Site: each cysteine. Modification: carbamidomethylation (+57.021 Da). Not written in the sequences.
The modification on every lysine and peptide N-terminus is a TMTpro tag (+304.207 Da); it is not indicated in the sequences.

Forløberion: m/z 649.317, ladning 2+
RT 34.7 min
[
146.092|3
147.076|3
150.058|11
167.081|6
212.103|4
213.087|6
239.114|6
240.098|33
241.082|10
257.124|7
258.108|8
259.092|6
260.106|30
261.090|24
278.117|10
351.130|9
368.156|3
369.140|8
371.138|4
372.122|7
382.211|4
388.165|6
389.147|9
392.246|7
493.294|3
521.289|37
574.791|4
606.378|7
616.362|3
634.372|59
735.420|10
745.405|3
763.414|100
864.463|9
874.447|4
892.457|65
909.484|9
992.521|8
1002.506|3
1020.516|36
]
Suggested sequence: SELEEQQM [confident]
Modified residues: only the fixed ones | Molecular formula: C47[13C]7H89N11[15N]2O21S | Cleavages seen: 7 of 7 | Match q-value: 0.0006 | From protein: Cytoplasmic dynein 1 heavy chain 1 (Dync1h1, Q9JHU4) | Residues: 3190-3197 | Protein's organism: Mus musculus | Precursor neutral mass: 1296.619 Da | Cleavage: one end was not made by the enzyme | Residues the ladder does not order: none
Identified fragments:
[
146.092|3 none
147.076|3 none
150.058|11 y1
167.081|6 none
212.103|4 none
213.087|6 none
239.114|6 none
240.098|33 internal EQ-H2O
241.082|10 internal EE-H2O
257.124|7 internal QQ
258.108|8 internal EQ
259.092|6 internal EE
260.106|30 y2-H2O
261.090|24 y2-NH3
278.117|10 y2
351.130|9 none
368.156|3 none
369.140|8 none
371.138|4 none
372.122|7 none
382.211|4 none
388.165|6 y3-H2O
389.147|9 y3-NH3
392.246|7 b1
493.294|3 a2
521.289|37 b2
574.791|4 none
606.378|7 a3
616.362|3 b3-H2O
634.372|59 b3
735.420|10 a4
745.405|3 b4-H2O
763.414|100 b4
864.463|9 a5
874.447|4 b5-H2O
892.457|65 b5
909.484|9 none
992.521|8 a6
1002.506|3 b6-H2O
1020.516|36 b6
]

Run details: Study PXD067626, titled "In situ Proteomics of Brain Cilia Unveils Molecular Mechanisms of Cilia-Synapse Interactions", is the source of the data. The sample material stems from Mus musculus. Sample conditions: extract: streptavidin-enriched biotinylated proteins; fraction: fraction 1. The proteins were cleaved with trypsin. Fragmented using HCD.